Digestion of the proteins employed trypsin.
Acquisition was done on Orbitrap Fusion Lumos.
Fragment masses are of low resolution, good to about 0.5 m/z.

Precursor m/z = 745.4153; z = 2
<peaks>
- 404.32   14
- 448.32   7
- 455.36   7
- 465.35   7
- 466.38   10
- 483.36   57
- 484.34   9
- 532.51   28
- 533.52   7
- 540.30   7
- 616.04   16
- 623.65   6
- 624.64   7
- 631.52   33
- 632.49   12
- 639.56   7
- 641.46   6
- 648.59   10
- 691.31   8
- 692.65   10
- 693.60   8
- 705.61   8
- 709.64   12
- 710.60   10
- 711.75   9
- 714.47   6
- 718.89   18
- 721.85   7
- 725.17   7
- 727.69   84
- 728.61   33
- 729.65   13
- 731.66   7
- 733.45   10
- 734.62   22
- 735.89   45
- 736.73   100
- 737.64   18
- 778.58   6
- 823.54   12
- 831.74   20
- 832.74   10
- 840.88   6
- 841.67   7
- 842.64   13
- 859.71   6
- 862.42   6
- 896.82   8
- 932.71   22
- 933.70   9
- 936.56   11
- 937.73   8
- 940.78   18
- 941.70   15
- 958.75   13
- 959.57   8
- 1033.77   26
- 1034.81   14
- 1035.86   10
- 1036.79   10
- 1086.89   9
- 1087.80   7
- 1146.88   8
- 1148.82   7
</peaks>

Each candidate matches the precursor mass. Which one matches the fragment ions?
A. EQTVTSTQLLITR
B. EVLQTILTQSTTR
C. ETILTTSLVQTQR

Choose C, ETILTTSLVQTQR. Matched b and y ions: 1 for A, 3 for B and 11 for C.

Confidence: very strong, 99%
Matched peaks:
- 404.32: y3
- 532.51: y4
- 533.52: y4 isotope
- 631.52: y5
- 632.49: y5 isotope
- 641.46: b6-18
- 736.73: precursor-18(2+)
- 831.74: y7
- 832.74: y7 isotope
- 841.67: b8-18
- 859.71: b8
- 932.71: y8
- 933.70: y8 isotope
- 940.78: b9-18
- 958.75: b9
- 959.57: b9 isotope
- 1033.77: y9
- 1034.81: y9 isotope
- 1086.89: b10
- 1087.80: b10 isotope
- 1146.88: y10